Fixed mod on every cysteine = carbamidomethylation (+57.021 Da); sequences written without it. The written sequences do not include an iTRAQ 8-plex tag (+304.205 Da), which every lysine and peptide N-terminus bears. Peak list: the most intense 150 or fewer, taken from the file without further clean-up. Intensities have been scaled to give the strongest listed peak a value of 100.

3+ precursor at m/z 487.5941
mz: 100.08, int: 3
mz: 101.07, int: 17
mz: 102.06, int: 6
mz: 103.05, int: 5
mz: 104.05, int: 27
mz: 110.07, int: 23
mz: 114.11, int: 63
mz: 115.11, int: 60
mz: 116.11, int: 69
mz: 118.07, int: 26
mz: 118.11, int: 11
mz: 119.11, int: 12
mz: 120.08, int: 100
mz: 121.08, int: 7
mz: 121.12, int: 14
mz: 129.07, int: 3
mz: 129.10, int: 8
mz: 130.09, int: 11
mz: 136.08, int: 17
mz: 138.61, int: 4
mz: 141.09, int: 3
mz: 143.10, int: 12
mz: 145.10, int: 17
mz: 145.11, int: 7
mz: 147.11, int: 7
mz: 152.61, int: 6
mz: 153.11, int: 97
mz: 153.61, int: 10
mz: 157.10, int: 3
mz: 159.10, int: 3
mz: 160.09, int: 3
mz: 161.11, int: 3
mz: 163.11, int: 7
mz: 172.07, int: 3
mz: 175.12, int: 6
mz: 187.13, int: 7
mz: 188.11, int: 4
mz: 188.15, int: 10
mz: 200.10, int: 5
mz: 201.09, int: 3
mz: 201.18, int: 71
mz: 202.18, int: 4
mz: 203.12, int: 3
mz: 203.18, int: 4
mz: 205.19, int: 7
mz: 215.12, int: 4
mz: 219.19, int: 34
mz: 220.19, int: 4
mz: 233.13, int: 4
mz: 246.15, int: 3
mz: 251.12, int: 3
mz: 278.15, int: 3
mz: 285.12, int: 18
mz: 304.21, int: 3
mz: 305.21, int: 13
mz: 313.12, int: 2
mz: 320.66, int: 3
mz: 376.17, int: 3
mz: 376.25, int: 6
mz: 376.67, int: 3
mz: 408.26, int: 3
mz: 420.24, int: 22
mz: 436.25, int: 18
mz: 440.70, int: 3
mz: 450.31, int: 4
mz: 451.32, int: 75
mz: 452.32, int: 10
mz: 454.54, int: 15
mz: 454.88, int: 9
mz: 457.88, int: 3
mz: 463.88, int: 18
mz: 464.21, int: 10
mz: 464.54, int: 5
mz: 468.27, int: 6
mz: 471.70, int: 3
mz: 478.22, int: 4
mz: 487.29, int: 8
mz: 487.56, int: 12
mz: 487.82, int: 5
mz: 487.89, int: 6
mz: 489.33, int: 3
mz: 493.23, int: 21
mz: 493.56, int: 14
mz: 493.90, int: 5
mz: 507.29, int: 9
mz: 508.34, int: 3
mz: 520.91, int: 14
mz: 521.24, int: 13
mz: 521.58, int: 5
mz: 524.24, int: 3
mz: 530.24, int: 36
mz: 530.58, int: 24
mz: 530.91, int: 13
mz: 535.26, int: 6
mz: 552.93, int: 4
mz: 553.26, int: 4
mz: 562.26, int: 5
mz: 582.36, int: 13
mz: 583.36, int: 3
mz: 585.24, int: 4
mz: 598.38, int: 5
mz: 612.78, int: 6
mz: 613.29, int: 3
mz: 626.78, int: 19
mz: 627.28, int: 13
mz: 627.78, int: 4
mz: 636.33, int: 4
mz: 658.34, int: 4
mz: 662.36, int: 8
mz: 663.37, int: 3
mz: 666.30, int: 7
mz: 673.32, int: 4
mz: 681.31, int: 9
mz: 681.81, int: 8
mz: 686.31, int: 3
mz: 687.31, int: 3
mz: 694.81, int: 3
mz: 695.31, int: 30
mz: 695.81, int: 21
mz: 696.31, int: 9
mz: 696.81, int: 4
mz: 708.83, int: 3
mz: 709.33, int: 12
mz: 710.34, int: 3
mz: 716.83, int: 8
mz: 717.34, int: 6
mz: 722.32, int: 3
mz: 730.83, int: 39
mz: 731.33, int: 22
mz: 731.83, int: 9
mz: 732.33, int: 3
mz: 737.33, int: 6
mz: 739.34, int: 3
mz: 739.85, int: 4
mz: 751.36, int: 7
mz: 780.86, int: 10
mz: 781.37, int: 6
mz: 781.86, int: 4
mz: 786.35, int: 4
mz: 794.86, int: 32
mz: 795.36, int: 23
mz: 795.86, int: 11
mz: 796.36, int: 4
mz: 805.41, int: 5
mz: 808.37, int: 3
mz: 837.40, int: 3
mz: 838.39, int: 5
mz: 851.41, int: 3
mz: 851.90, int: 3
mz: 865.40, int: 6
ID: DDMAAAMK [confident, 99%]
Mods: only the fixed ones | Calculated mass: 1459.7624 Da | Intensity explained: 24% | Cleavages seen: 7 of 7 | Cleavage: one end was not made by the enzyme | Residues whose order the peaks leave open: none
Matched peaks: y1 at 451.32; y2 at 582.36; b1 at 420.24; b2 at 535.26; b3 at 666.30; b4 at 737.33; b5 at 808.37; immonium M at 104.05; whole tag at 305.21; reporter ion at 114.11; reporter ion at 115.11; reporter ion at 116.11; reporter ion at 118.11; reporter ion at 119.11; reporter ion at 121.12; y1 M+1 at 452.32; y2 M+1 at 583.36

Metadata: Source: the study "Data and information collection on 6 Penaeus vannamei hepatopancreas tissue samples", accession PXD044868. Taxonomy: Penaeus vannamei. Sample conditions: material: hepatopancreas; treatment: white spot syndrome virus infection; time: 12 h post infection. Enzyme used for proteolysis: trypsin. The mass spectrometer was Q Exactive HF.